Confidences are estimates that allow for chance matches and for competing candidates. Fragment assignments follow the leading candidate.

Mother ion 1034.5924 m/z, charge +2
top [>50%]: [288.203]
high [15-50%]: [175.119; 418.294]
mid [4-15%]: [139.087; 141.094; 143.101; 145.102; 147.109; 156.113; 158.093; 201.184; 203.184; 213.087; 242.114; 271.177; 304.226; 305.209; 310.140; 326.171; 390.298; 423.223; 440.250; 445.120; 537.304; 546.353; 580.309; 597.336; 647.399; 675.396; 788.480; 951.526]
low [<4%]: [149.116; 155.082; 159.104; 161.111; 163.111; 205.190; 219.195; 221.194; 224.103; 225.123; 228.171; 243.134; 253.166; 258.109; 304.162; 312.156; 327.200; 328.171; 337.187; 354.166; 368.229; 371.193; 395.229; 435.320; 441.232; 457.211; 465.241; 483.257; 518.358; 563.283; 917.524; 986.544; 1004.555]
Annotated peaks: y(1) +R = 175.119, y(2) +L = 288.203, y(5) +PPD = 597.336, y(9) = 951.526, b(1) +[iTRAQ8plex]-I = 418.294, b(2) +Q = 546.353, b(3) +E = 675.396, b(4) +L = 788.480, b(5) +E = 917.524, b(6) +S = 1004.555, y(1)-NH3 = 158.093, y(2)-NH3 = 271.177, y(4)-NH3 = 483.257, y(5)-NH3 = 580.309, b(6)-H2O = 986.544, a(1) = 390.298, a(2) = 518.358, a(3) = 647.399, PG internal = 155.082, PD internal = 213.087, PGS-H2O internal = 224.103, EL-H2O internal = 225.123, PGS internal = 242.114, EL internal = 243.134, QE internal = 258.109, PPD internal = 310.140, PDL internal = 326.171, QEL internal = 371.193, SLPP internal = 395.229, LPPD internal = 423.223, whole tag = 305.209
Best match: [iTRAQ8plex]-IQELESLPGSLPPDLR
Confidence: high, 90%
Modifications: an iTRAQ 8-plex tag on the N-terminus
Bonds covered: 10 of 15
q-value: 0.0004
Neutral mass: 2067.170 Da

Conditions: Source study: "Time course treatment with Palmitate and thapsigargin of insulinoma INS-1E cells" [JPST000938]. The sample analysed here came from Rattus rattus. The proteins underwent trypsin digestion. Acquired on LTQ Orbitrap Velos with HCD.